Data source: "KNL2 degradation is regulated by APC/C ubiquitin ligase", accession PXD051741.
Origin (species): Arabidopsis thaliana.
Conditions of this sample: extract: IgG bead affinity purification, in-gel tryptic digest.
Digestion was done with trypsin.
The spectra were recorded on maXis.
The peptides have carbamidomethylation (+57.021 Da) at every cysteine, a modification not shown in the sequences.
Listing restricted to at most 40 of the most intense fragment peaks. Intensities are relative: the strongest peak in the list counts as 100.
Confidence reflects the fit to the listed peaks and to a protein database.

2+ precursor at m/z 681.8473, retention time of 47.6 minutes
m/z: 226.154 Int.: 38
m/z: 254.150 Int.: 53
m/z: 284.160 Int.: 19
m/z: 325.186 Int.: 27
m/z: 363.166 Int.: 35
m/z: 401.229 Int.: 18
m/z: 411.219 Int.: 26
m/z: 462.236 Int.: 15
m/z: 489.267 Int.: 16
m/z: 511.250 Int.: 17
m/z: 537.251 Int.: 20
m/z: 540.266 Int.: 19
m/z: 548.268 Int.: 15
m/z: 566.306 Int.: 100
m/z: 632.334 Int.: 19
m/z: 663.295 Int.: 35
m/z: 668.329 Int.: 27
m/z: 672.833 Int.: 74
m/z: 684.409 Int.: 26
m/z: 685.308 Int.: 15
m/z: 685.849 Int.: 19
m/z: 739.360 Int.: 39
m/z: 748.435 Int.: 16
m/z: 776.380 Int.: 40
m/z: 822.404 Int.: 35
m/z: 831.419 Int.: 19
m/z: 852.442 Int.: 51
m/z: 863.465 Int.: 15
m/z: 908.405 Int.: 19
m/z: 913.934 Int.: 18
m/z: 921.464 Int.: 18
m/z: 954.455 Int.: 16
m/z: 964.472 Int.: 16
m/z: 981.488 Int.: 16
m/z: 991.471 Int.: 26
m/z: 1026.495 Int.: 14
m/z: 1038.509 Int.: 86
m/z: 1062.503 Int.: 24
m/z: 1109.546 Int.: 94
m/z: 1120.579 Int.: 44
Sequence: (+26)-NLAGEIAQEYTK, 85%; alternatively something unlisted, 15%
Calculated mass: 1361.6827 Da
Mass error: -1.9 ppm
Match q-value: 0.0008
From protein: 26S proteasome non-ATPase regulatory subunit 2 homolog A (RPN1A, Q9SIV2)
Species: Arabidopsis thaliana
Observed mass: 1361.680 Da
Fragment ions: 226.154 a2; 254.150 b2; 325.186 b3; 411.219 y3; 511.250 b5; 540.266 y4; 668.329 y5; 739.360 y6; 852.442 y7; 981.488 y8; 1038.509 y9; 1109.546 y10